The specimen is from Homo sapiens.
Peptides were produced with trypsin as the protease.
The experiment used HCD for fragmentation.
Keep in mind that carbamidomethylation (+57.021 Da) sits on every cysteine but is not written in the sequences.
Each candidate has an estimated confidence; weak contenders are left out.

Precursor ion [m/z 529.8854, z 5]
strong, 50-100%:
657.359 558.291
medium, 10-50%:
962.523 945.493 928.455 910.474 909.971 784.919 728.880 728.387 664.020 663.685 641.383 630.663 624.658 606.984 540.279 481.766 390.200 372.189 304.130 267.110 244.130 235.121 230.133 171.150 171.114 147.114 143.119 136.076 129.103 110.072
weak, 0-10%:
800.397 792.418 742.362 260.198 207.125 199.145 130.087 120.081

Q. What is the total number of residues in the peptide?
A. Length: 24 residues.

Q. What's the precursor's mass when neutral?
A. The calculation (m/z − 1.00728) × 5 returns 2644.391 Da.

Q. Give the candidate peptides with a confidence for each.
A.
#1 KSSSPAVVASYLHEVQPHSPHFLK - 0.99

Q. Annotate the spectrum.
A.
| m/z | ion |
|---|---|
| 110.072 | imm H |
| 120.081 | imm F |
| 129.103 | y1-H2O |
| 130.087 | y1-NH3 |
| 136.076 | imm Y |
| 143.119 | int(AV-CO) |
| 147.114 | y1 |
| 171.114 | int(AV) |
| 171.150 | int(VV-CO) |
| 199.145 | int(VV) |
| 207.125 | int(PH-CO) |
| 235.121 | int(PH) |
| 244.130 | b5²⁺ |
| 260.198 | y2 |
| 267.110 | int(HE) |
| 372.189 | b4-H2O |
| 390.200 | b4 |
| 481.766 | y8²⁺ |
| 540.279 | b6-H2O |
| 558.291 | b6 |
| 606.984 | y15³⁺ |
| 630.663 | y16³⁺ |
| 641.383 | y5 |
| 657.359 | b7 |
| 663.685 | y17³⁺ |
| 664.020 | y17³⁺ 13C |
| 728.387 | y12²⁺ |
| 728.880 | b14²⁺ |
| 784.919 | y13²⁺ |
| 909.971 | y15²⁺ |
| 910.474 | y15²⁺ 13C |
| 945.493 | y16²⁺ |
| 962.523 | y8 |